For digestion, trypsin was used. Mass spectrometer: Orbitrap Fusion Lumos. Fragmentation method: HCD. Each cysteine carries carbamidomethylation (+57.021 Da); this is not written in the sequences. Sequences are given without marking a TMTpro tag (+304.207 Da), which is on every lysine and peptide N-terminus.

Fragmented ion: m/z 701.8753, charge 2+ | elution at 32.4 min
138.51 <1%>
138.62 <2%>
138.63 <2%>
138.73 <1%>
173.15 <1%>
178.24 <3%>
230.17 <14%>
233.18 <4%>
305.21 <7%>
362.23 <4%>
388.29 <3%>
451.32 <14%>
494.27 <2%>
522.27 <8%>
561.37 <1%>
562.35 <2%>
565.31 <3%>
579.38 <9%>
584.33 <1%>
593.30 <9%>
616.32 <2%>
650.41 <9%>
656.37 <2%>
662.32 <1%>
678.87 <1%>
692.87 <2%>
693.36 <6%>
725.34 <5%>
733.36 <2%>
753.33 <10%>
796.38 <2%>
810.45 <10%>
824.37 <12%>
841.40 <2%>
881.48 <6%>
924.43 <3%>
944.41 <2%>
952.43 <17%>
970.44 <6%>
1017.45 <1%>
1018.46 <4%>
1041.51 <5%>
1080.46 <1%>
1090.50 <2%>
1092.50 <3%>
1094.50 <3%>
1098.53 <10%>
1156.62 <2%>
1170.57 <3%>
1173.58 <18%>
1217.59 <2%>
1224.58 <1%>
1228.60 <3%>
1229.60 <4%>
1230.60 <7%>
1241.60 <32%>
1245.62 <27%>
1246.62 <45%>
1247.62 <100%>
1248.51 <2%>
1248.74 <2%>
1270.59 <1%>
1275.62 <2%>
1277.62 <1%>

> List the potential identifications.
GCACAQK - 0.99

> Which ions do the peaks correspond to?
305.21: cleaved tag | 362.23: b1 | 451.32: y1 | 494.27: a2 | 522.27: b2 | 561.37: y2-H2O | 562.35: y2-NH3 | 565.31: a3 | 579.38: y2 | 593.30: b3 | 650.41: y3 | 692.87: precursor-H2O²⁺ | 693.36: precursor-NH3²⁺ | 725.34: a4 | 753.33: b4 | 796.38: a5 | 810.45: y4 | 824.37: b5 | 881.48: y5 | 924.43: a6 | 952.43: b6 | 1041.51: y6

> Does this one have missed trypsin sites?
No.

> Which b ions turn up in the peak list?
b1, b2, b3, b4, b5 and b6.

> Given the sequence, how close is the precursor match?
Calculated m/z 701.8750 implies an error of +0.5 ppm.